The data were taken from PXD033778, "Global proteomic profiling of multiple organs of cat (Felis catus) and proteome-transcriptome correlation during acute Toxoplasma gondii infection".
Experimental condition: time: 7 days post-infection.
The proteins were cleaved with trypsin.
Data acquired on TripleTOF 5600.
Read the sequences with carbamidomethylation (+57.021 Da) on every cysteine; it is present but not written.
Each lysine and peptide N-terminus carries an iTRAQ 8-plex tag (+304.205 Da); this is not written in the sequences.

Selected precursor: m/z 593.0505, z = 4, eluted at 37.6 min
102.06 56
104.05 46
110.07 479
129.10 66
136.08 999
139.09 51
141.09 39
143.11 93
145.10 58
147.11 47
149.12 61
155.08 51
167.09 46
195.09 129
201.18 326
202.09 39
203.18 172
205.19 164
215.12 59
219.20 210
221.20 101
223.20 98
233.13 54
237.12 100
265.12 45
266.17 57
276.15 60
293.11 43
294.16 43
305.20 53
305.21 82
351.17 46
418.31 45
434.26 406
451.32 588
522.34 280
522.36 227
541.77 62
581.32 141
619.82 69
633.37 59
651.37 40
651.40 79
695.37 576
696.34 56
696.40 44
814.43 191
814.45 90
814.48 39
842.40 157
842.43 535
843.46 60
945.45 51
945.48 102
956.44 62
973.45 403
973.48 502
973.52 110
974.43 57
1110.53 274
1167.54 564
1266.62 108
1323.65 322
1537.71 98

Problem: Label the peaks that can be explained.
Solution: 102.06 [imm(E)], 104.05 [imm(M)], 110.07 [imm(H)], 136.08 [imm(Y)], 167.09 [internal HG-CO], 195.09 [internal HG], 293.11 [internal YE], 434.26 [b1], 451.32 [y1], 522.36 [y2], 581.32 [b2], 633.37 [y3-H2O], 651.40 [y3], 695.37 [b3], 814.45 [y4], 842.43 [b4], 945.48 [a5], 956.44 [b5-NH3], 973.48 [b5], 1110.53 [b6], 1167.54 [b7], 1266.62 [b8], 1323.65 [b9], 1537.71 [b11-H2O]

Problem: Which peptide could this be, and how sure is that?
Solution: {"EFNFMHGVGMTYEAK": 0.99}

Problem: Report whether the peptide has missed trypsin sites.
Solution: Missed sites: 0.

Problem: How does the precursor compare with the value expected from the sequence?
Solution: The theoretical value, m/z 593.0524, yields a relative error of -3.2 ppm.

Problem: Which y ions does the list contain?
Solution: y1, y2, y3 and y4.